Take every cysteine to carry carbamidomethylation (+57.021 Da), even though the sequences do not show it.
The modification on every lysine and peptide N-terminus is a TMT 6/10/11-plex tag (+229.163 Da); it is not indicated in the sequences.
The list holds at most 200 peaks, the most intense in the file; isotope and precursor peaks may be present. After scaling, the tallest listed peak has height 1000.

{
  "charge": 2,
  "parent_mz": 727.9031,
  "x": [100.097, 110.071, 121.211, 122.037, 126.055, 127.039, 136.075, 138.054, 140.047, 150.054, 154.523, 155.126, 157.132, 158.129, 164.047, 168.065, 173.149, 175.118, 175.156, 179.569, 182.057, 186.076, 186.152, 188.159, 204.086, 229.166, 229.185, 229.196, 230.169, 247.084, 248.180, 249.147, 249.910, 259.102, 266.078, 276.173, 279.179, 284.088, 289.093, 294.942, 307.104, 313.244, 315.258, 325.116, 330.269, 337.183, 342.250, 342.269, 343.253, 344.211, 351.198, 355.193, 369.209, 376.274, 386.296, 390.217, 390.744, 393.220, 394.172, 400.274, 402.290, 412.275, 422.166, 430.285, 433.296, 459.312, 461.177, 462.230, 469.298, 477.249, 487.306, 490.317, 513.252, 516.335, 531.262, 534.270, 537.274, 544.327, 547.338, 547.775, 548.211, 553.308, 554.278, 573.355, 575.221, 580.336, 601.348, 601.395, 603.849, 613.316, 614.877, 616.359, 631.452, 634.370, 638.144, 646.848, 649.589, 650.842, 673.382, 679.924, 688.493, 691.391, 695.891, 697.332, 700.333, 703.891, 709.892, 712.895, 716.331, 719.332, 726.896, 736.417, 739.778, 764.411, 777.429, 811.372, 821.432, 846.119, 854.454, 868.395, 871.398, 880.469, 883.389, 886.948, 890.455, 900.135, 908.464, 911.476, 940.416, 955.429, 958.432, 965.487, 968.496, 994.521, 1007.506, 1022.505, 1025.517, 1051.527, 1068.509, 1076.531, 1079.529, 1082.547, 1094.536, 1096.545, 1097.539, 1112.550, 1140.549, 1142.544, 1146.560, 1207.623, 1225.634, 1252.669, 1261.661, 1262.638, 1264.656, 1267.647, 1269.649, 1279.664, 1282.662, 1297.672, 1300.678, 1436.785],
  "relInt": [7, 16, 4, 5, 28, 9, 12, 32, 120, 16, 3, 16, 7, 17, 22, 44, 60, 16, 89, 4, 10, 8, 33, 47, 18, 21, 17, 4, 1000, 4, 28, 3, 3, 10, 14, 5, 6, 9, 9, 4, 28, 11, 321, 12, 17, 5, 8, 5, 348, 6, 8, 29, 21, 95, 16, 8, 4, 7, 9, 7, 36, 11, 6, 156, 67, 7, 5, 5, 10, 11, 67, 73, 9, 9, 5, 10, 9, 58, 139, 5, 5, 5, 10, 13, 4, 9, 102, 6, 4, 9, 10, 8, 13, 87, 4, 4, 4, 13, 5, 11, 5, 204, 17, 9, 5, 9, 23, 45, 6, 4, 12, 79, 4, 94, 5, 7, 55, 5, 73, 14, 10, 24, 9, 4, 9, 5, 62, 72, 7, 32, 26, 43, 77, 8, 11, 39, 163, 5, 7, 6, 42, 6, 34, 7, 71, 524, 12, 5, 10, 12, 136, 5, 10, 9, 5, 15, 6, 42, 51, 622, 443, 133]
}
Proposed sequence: ISGGGYGSGGGK (confidence 0.99)
Mods: only the fixed ones | Elemental formula: C57[13C]8H105N15[15N]2O20 | Calculated monoisotopic mass: 1453.7931 Da | Precursor error: -1.0 ppm | Cleavages seen: 11 of 11 | Species: Homo sapiens | Observed mass: 1453.792 Da | Order taken from the database: none
Assignments: intact tag 230.169; y11 1112.550; b1 343.253; a1 315.258; y6 691.391; y10 1025.517; b2 430.285; y4 547.338; b5 601.348; y1 376.274; b6 764.411; y5 634.370; a6 736.417; y9 968.496; y3 490.317; y7 854.454; y8 911.476; y2 433.296; b3 487.306; b8 908.464; b4 544.327; b7 821.432; b9 965.487; b11 1079.529; b10 1022.505; a2 402.290; y11-H2O 1094.536; a8 880.469; a5 573.355; Y immonium 136.075; b2-H2O 412.275; y10-H2O 1007.506; b3-H2O 469.298; int SGGG 259.102; a4 516.335; b8-H2O 890.455; y5-H2O 616.359; a3 459.312; a11 1051.527; y6-H2O 673.382; y11-H2O++ 547.775

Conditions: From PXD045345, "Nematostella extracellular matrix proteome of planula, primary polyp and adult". Organism(s): Nematostella vectensis. enzyme=trypsin. MS used: Q Exactive.